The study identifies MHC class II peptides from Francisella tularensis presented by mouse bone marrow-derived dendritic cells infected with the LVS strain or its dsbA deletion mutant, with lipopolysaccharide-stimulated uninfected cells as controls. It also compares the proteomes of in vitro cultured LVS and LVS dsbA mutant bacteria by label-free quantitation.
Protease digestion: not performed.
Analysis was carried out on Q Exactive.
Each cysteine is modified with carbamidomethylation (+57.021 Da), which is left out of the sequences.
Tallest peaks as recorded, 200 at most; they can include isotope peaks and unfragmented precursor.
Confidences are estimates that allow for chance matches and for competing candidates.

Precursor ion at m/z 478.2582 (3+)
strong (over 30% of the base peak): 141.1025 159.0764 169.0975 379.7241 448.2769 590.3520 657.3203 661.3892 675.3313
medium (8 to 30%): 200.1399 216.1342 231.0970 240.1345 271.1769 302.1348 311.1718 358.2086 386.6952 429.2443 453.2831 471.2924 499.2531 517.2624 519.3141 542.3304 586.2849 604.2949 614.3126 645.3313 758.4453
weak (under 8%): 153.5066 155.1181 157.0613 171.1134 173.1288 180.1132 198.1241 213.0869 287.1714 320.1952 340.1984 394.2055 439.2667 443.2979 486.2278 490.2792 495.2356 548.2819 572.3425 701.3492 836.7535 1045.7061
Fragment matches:
- y4, 448.2769
- y5, 519.3141
- y6, 590.3520
- y7, 661.3892
- y8, 758.4453
- y8++, 379.7241
- b2, 159.0764
- b6, 604.2949
- b7, 675.3313
- b8++, 386.6952
- y6-H2O, 572.3425
- b6-H2O, 586.2849
- b7-H2O, 657.3203
- int(AP-CO), 141.1025
- int(AP), 169.0975
- int(SK-H2O), 198.1241
- int(AK), 200.1399
- int(TE-H2O), 213.0869
- int(SK), 216.1342
- int(TE), 231.0970
- int(APA), 240.1345
- int(AAK), 271.1769
- int(ASK), 287.1714
- int(TEA), 302.1348
- int(APAA), 311.1718
- int(AAKS), 358.2086
- int(PAAAK), 439.2667
Ranked matches:
  SASKTEAPAAAKSLT | 0.99
Elemental formula: C60H105N17O23 | Theoretical neutral mass: 1431.7569 Da | Matched intensity: 75% | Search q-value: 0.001 | Species: Mus musculus | Neutral mass: 1431.753 Da